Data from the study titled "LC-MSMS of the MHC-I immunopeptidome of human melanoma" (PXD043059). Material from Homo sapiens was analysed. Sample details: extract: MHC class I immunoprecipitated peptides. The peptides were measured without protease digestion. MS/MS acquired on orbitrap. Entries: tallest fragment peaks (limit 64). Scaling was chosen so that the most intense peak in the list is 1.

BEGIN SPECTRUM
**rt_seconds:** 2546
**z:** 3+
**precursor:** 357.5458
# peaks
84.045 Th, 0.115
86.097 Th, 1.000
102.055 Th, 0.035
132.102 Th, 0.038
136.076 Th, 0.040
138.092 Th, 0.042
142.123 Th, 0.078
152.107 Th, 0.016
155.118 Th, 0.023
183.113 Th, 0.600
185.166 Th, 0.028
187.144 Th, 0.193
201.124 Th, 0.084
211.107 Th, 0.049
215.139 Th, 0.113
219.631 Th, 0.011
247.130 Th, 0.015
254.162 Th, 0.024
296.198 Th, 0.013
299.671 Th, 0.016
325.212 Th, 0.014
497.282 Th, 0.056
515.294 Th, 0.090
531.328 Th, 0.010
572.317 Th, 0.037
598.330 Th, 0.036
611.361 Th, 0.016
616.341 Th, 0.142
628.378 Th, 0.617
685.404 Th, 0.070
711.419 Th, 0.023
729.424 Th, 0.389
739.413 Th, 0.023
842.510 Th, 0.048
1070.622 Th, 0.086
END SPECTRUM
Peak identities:
immonium E-H2O: 84.045
immonium L/I: 86.097
a1: 102.055
y1: 132.102
internal IT-CO: 187.144
a2: 201.124
b2-H2O: 211.107
internal IT: 215.139
y2: 247.130
internal PR: 254.162
internal PRKD: 497.282
y4: 531.328
y5: 628.378
y6-H2O: 711.419
y6: 729.424
y7: 842.510
prec: 1070.622
Best hit: EVITPRKDL
Confidence: secure
Modifications: none; Calculated monoisotopic mass: 1069.6132 Da; Order taken from the database: E1-V2, R6-K7